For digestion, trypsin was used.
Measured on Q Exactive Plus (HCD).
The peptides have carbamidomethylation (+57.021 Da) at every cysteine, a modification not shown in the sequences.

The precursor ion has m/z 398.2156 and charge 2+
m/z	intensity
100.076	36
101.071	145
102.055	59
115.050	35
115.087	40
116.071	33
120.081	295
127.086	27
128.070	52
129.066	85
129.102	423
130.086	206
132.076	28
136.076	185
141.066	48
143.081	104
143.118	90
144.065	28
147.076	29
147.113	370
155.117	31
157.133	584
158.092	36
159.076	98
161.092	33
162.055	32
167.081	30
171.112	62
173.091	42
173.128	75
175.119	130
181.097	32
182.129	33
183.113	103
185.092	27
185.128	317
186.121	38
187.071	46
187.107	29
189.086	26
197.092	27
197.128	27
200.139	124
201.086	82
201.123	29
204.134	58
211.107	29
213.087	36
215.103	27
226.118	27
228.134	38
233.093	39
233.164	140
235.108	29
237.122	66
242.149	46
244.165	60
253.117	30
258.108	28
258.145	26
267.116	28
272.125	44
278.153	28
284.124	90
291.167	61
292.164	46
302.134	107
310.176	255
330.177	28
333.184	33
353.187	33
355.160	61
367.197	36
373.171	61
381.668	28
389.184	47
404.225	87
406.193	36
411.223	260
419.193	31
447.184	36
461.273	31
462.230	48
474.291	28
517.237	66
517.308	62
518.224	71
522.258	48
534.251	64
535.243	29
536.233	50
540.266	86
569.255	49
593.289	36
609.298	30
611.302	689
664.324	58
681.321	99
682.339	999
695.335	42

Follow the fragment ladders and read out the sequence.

Taking the precursor at m/z 398.2156 with its charge of 2+, we get a neutral mass of 794.417 Da.

Series: y; read from: C-terminus; start: water plus a proton (19.018):
y1 147.113: +128.095 = K
y2 310.176: +163.063 = Y
y3 411.223: +101.047 = T
y4 540.266: +129.043 = E
y5 611.302: +71.036 = A
y6 682.339: +71.037 = A
From the last y ion to the intact peptide (MH+): 113.08 = L/I

The peptide comes out as IAAETYK, calculated mass 794.417 Da. Caveat: nothing in these steps tells L from I.

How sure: near certain
Ion assignments:
147.113	y1
310.176	y2
411.223	y3
540.266	y4
611.302	y5
682.339	y6
185.128	b2
129.102	y1-H2O
130.086	y1-NH3
292.164	y2-H2O
522.258	y4-H2O
593.289	y5-H2O
664.324	y6-H2O
367.197	b4-H2O
157.133	a2
115.087	internal-AA-CO
143.081	internal-AA
173.091	internal-AE-CO
201.086	internal-AE
272.125	internal-AAE
284.124	internal-AET-H2O
302.134	internal-AET
373.171	internal-AAET
102.055	immonium E
136.076	immonium Y